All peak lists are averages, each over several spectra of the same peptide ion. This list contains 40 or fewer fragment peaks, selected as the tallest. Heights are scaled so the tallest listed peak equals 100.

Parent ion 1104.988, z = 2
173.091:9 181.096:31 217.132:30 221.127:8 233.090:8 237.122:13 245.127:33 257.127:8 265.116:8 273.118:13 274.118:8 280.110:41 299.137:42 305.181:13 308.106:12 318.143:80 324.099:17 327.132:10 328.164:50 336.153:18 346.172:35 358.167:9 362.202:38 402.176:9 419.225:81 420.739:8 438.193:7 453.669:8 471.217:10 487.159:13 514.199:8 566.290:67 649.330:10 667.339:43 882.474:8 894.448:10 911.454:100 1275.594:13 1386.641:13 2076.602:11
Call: ATYYC(cam)FQGSGYPFTFGGGTK, probability 0.90
Modifications: carbamidomethylation on C5
Molecular formula: C103H137N23O30S
Share of listed intensity explained: 84%
Backbone bonds with an ion: 9 of 19
Labelled peaks:
173.091 9 b2
181.096 31 unassigned
217.132 30 int PF-CO
221.127 8 unassigned
233.090 8 unassigned
237.122 13 int TY-CO
245.127 33 int PF
257.127 8 unassigned
265.116 8 int TY
273.118 13 int QGS
274.118 8 unassigned
280.110 41 int C(cam)F-CO
299.137 42 int YY-CO
305.181 13 y3
308.106 12 int C(cam)F
318.143 80 b3-H2O
324.099 17 int YC(cam)
327.132 10 int YY
328.164 50 int PFT-H2O
336.153 18 b3
346.172 35 int PFT
358.167 9 unassigned
362.202 38 y4
402.176 9 unassigned
419.225 81 y5
420.739 8 unassigned
438.193 7 unassigned
453.669 8 unassigned
471.217 10 unassigned
487.159 13 int YYC(cam)
514.199 8 unassigned
566.290 67 y6
649.330 10 y7-H2O
667.339 43 y7
882.474 8 unassigned
894.448 10 unassigned
911.454 100 y9
1275.594 13 y13
1386.641 13 y14-NH3
2076.602 11 unassigned

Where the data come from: Precursors were fragmented using HCD.